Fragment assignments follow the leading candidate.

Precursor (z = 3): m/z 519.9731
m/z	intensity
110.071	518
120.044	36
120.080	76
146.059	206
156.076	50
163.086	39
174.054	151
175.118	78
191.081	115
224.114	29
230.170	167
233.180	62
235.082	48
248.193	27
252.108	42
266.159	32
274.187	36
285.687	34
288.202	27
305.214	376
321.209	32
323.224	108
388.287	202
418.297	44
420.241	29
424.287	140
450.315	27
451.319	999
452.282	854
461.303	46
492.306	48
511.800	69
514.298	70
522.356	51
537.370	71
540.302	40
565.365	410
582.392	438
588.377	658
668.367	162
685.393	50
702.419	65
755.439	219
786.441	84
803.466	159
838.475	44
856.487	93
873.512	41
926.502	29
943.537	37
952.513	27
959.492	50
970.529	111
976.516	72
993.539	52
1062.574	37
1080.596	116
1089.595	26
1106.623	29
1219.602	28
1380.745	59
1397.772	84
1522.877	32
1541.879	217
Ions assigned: H immonium = 110.071; F immonium = 120.080; internal NH-CO = 224.114; internal NH = 252.108; tag ion = 305.214; a1 = 424.287; y1 = 451.319; b1 = 452.282; precursor-NH3 3+ = 514.298; a2 = 537.370; b2 = 565.365; y2 = 588.377; y3-NH3 = 685.393; y3 = 702.419; b3 = 755.439; y4-NH3 = 786.441; y4 = 803.466; b4-H2O = 838.475; b4 = 856.487; b5-H2O = 952.513; b5 = 970.529; y5-NH3 = 976.516; y5 = 993.539; y6 = 1106.623
Suggested sequence: [TMTpro]-FIW[Trp->Kynurenin]TNHK[TMTpro]
Confidence in the match: 90%
Formula: C61[13C]14H114N14[15N]4O17; Monoisotopic mass: 1556.8960 Da; Precursor error: +0.9 ppm; Bonds covered: 6 of 6; Protein: NADH dehydrogenase [ubiquinone] 1 alpha subcomplex subunit 12 (Ndufa12, Q7TMF3); Organism: Mus musculus; Order not shown by the fragments: none

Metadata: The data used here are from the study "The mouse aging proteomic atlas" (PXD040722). Sample organism: Mus musculus. Proteomic atlas of aging across eight mouse tissues (aorta, brain, heart, kidney, liver, lung, gastrocnemius muscle, abdominal skin) from male mice aged 6, 15, 24 and 30 months, with 4 biological replicates per age. Whole-tissue lysates and, for five tissues, a low-soluble protein-enriched fraction were analysed with TMT16plex labelling, so each multiplexed run combines all ages. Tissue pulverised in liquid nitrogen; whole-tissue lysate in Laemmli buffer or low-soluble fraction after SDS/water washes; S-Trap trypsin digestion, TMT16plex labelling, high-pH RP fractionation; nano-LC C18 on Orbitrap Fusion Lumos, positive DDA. Experimental condition: strain: C57BL/6J; genotype: wild type; mixed in run: ages 6, 15, 24 and 30 months. The proteins were cleaved with trypsin. Measurements were performed with Orbitrap Fusion Lumos as the instrument.